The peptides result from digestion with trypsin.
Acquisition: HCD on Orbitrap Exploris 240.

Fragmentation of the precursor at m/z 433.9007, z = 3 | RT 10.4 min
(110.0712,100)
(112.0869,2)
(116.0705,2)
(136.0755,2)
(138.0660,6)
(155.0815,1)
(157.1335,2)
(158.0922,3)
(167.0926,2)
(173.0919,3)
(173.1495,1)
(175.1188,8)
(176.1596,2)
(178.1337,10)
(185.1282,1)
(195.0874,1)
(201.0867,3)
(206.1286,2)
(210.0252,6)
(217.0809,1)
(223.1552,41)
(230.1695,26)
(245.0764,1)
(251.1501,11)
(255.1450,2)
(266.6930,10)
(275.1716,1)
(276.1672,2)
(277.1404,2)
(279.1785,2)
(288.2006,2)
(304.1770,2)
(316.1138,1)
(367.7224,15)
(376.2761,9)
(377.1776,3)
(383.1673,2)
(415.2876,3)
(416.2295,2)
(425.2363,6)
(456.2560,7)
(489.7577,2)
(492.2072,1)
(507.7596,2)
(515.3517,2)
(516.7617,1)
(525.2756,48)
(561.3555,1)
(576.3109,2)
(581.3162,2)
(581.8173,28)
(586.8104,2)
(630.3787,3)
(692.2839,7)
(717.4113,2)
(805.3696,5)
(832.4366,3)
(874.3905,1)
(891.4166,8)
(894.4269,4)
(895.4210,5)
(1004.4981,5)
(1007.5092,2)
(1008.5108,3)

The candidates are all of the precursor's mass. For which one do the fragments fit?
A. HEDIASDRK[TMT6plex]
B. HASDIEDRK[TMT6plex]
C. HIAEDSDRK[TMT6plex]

Candidate C.

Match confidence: secure, 99%
Assigned peaks:
y1 376.2761
y2++ 266.6930
y4++ 367.7224
y5++ 425.2363
y6++ 489.7577
y7++ 525.2756
y8++ 581.8173
b2 251.1501
y2-NH3 515.3517
y3-NH3 630.3787
y4-NH3 717.4113
y5-NH3 832.4366
y5-H2O++ 416.2295
y7-NH3++ 516.7617
b3-H2O 304.1770
a2 223.1552
int. IA-CO 157.1335
int. AE-CO 173.0919
int. IA 185.1282
int. AE 201.0867
int. ED-CO 217.0809
int. ED 245.0764
int. AED 316.1138
Imm-H 110.0712
Imm-R-NH3 112.0869
intact tag 230.1695